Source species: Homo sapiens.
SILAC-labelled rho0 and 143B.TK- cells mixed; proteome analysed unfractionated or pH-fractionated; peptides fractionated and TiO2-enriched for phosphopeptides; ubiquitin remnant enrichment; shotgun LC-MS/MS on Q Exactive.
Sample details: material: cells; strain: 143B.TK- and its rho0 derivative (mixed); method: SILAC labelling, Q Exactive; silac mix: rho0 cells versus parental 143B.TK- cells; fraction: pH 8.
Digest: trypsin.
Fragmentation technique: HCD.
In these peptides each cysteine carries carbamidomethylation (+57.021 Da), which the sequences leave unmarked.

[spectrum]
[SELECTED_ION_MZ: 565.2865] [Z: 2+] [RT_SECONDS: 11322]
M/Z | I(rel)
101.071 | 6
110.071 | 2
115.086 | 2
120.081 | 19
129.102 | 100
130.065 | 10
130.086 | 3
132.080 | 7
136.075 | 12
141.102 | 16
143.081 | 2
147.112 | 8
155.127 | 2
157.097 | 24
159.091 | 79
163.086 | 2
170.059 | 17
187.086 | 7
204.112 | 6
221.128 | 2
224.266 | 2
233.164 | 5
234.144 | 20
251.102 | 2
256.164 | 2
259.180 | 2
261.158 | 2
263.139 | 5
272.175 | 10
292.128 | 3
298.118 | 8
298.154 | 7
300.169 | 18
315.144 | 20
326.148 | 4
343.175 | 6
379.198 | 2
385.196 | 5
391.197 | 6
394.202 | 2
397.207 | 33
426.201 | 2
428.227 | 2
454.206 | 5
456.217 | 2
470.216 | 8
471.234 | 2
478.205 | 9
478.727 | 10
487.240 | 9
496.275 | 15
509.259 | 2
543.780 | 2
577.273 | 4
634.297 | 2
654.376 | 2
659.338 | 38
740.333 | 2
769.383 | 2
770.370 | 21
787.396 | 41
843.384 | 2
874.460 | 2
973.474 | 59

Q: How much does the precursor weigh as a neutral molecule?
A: Neutral mass = 2 × (m/z − 1.00728) = 1128.558 Da.

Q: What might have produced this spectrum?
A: {"[Carbamyl]-IWQYVYSK": "very high"}

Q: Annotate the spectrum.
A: 147.112 y(1) +K, 234.144 y(2) +S, 397.207 y(3) +Y, 496.275 y(4) +V, 659.338 y(5) +Y, 787.396 y(6) +Q, 394.202 y(6)^2+, 973.474 y(7) +W, 487.240 y(7)^2+, 157.097 b(1) +[Carbamyl]-I, 343.175 b(2) +W, 471.234 b(3) +Q, 634.297 b(4) +Y, 130.086 y(1)-NH3, 379.198 y(3)-H2O, 769.383 y(6)-H2O, 770.370 y(6)-NH3, 385.196 y(6)-H2O^2+, 478.727 y(7)-NH3^2+, 454.206 b(3)-NH3, 129.102 a(1), 251.102 internal YS, 263.139 internal YV, 292.128 internal QY, 315.144 internal WQ, 391.197 internal QYV, 426.201 internal YVY, 478.205 internal WQY, 577.273 internal WQYV, 101.071 immonium Q, 136.075 immonium Y, 159.091 immonium W

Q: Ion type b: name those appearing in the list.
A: b1, b2, b3 and b4.

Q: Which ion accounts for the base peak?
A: m/z 129.102 is labelled a(1), which refers to the first residue (I), charge 1+, minus CO.

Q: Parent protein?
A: Beta-centractin (ACTR1B, P42025), residues 89 to 96 (not unique: other genes encoding it, 1).

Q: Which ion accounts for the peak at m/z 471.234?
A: m/z 471.234 is assigned as b(3), that is, the first 3 residues (IWQ), charge 1+.